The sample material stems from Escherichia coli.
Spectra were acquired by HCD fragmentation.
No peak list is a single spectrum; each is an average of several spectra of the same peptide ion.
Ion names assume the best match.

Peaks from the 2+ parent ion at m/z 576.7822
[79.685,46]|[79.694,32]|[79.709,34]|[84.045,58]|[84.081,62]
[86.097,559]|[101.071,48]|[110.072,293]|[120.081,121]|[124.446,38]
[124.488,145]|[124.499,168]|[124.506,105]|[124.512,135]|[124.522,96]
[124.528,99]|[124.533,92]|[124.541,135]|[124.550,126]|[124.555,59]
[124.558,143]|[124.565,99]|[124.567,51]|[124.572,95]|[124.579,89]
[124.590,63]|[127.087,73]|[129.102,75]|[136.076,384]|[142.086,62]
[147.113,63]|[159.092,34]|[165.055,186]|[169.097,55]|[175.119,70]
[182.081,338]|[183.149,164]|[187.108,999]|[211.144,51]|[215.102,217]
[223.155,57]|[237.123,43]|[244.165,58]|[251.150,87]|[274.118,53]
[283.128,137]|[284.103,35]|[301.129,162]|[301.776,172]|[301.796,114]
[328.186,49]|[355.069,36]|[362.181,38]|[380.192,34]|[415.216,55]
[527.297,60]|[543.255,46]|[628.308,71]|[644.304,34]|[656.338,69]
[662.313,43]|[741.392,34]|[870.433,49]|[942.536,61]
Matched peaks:
y1 +Y: 182.081
y2 +T: 283.128
y5 +HIE: 662.313
b2 +DV: 215.102
b3 +I: 328.186
b5 +YH: 628.308
b6 +I: 741.392
b7 +E: 870.433
y5-H2O: 644.304
a2: 187.108
internal HI-CO: 223.155
internal HI: 251.150
internal YH: 301.129
internal HIE-H2O: 362.181
internal HIE: 380.192
internal IYHI: 527.297
internal YHIE: 543.255
immonium E-H2O: 84.045
immonium L/I: 86.097
immonium H: 110.072
immonium Y: 136.076
Matches:
1. DVIYHIETY (99%)
PTMs: none
Molecular formula: C54H77N11O17
Intensity explained: 51%
Source protein: Asparagine synthetase B [glutamine-hydrolyzing] (asnB, P22106)
Species: Escherichia coli
Order not shown by the fragments: D1-V2